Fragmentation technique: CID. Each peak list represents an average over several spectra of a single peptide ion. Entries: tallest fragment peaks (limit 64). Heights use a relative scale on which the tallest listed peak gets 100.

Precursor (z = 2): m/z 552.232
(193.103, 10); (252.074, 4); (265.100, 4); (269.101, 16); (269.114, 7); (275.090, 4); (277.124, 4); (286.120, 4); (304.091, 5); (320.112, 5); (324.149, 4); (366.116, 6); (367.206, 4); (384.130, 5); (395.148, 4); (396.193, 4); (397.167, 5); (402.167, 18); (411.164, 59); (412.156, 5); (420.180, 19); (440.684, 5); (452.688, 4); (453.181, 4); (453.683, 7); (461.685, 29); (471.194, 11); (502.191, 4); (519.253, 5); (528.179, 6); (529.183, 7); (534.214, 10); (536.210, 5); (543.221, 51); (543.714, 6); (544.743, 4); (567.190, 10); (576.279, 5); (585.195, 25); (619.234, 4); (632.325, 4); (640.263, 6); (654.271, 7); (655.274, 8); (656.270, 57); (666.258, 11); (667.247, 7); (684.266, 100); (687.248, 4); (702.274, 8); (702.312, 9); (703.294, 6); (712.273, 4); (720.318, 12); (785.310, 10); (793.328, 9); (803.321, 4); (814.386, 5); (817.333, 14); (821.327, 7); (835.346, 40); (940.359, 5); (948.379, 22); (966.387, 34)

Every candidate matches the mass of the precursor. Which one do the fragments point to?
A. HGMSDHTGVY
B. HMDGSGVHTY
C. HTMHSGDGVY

B, HMDGSGVHTY.

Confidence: confident
Assigned peaks: 269.101 -> b_2; 304.091 -> MDG internal; 366.116 -> b_3-H2O; 384.130 -> b_3; 402.167 -> y_3-H2O; 411.164 -> b_8++; 420.180 -> y_3; 452.688 -> b_9-H2O++; 453.181 -> b_9-H2O++ isotope; 461.685 -> b_9++; 519.253 -> y_4; 528.179 -> b_5; 543.221 -> p-H2O++; 543.714 -> p-NH3++; 567.190 -> b_6-H2O; 576.279 -> y_5; 585.195 -> b_6; 656.270 -> a_7; 666.258 -> b_7-H2O; 684.266 -> b_7; 702.312 -> y_7-H2O; 720.318 -> y_7; 793.328 -> a_8; 803.321 -> b_8-H2O; 817.333 -> y_8-H2O; 821.327 -> b_8; 835.346 -> y_8; 948.379 -> y_9-H2O; 966.387 -> y_9